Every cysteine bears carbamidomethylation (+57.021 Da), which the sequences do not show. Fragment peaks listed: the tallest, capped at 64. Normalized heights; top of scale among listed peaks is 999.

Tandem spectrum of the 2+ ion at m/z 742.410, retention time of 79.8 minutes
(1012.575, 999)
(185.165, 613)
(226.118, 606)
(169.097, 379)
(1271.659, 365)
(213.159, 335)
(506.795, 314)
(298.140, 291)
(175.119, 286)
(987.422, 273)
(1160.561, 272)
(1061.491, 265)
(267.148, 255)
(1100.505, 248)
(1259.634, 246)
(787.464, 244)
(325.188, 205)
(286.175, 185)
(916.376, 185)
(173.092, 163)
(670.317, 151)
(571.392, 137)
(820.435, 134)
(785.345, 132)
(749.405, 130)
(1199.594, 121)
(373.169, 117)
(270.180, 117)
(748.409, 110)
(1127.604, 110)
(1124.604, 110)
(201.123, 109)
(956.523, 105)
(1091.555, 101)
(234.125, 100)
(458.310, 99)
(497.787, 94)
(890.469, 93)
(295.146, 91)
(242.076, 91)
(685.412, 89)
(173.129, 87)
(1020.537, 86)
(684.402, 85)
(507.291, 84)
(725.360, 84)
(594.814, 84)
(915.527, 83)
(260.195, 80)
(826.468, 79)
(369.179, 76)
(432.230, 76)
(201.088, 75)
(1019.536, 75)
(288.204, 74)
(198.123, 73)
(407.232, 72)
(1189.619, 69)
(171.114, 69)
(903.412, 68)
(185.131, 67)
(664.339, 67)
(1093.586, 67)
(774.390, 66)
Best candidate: VLGSDPQTDIAVIR 99%
PTMs: none; Formula: C64H110N18O22; Monoisotopic mass: 1482.8042 Da; Cleavages seen: 10 of 13; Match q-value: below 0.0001; Protein: Probable periplasmic serine endoprotease DegP-like (degP, Q1LH84); Observed mass: 1482.805 Da; Order not shown by the fragments: V1-L2, T8-D9, A11-V12
Peaks accounted for: 175.12: y(1)+; 185.17: a(2)+; 213.16: b(2)+; 270.18: b(3)+; 288.20: y(2)+; 373.17: int. LGSD; 458.31: y(4)+; 497.79: y(9)-H2O++; 506.80: y(9)++; 571.39: y(5)+; 787.46: y(7)+; 915.53: y(8)+; 1012.58: y(9)+; 1127.60: y(10)+; 1271.66: y(12)+
Probably co-isolated: TAIVLAMDGSTYSR [z=2] - 173.09: b(2)+; 286.18: b(3)+; 670.32: y(6)+; 785.35: y(7)+; 916.38: y(8)+; 987.42: y(9)+; 1100.51: y(10)+

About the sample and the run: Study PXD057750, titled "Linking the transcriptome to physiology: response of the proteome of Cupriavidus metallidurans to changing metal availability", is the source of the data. Sampled organism(s): Cupriavidus metallidurans CH34. Experimental condition: medium: Tris-buffered mineral salt medium with sodium gluconate. Protease used: trypsin. Setup: Orbitrap Exploris 480, HCD.